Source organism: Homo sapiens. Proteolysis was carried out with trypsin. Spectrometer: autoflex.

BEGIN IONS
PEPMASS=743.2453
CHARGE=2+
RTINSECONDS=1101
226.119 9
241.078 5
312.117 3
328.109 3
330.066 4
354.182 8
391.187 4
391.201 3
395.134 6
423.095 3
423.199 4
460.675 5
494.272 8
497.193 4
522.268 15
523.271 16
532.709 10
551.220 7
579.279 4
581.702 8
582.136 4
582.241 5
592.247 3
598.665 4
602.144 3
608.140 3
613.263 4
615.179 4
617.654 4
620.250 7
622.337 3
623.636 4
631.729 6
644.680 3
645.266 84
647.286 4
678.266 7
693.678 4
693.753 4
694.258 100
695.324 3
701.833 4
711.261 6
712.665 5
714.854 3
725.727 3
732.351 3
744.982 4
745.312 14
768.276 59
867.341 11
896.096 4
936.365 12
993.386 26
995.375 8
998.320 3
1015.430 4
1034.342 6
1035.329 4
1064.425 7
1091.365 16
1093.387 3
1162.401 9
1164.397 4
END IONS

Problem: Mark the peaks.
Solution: 391.187 [y3] | 551.220 [y4] | 711.261 [y5] | 768.276 [y6] | 867.341 [y7] | 1034.342 [y8] | 1091.365 [y9] | 1162.401 [y10] | 581.702 [y10²⁺] | 395.134 [b4] | 936.365 [y8-H3PO4] | 993.386 [y9-H3PO4] | 497.193 [y9-H3PO4²⁺] | 1064.425 [y10-H3PO4] | 532.709 [y10-H3PO4²⁺] | 582.241 [y11-H3PO4²⁺] | 226.119 [b3-H3PO4] | 354.182 [b5-H3PO4] | 620.250 [b7-H3PO4] | 694.258 [parent-H3PO4²⁺]

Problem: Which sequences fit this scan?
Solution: GS[Phospho]VAGS[Phospho]VGC[Carbamidomethyl]C[Carbamidomethyl]SER
Probability: 99%